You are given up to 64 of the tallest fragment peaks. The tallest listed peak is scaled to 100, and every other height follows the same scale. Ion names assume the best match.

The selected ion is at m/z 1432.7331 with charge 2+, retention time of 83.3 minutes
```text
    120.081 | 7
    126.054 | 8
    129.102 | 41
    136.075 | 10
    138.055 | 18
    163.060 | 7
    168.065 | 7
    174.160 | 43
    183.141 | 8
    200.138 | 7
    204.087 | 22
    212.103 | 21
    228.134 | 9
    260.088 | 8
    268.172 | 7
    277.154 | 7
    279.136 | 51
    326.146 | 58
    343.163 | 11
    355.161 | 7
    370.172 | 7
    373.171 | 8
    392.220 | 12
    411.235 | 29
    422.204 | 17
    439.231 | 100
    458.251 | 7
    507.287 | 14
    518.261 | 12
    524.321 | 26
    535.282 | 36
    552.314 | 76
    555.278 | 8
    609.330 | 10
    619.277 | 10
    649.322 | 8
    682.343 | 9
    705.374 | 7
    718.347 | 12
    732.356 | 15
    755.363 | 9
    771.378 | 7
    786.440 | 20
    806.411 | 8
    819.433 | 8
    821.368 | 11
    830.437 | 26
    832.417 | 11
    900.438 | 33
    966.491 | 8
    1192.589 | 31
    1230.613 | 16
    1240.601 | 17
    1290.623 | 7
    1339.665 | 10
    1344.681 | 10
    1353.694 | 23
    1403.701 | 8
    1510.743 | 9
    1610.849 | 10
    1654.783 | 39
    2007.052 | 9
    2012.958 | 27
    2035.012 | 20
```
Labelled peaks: y2 +PY 279.136, y3 +L 392.220, y7 830.437, b8 900.438, b12 1240.601, b13 +I 1353.694, b16 +GED 1654.783, b20 2035.012, internal PNN 326.146, internal IPNN 439.231, internal PNNLL 552.314, imm F 120.081, imm Y 136.075
Sequences that fit: {"YFNPIGAHPSGVIGEDPLGIPNNLLPY": 0.90}
Modifications: none | Theoretical neutral mass: 2863.4545 Da | Precursor mass error: -1.0 ppm | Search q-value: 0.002 | Precursor neutral mass: 2863.452 Da | Termini: one end was not made by the enzyme | Order not fixed by the main ion series: Y1-H8, P9-V12, G14-D16, P17-I20, P21-L24, P26-Y27

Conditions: Digestion was done with trypsin.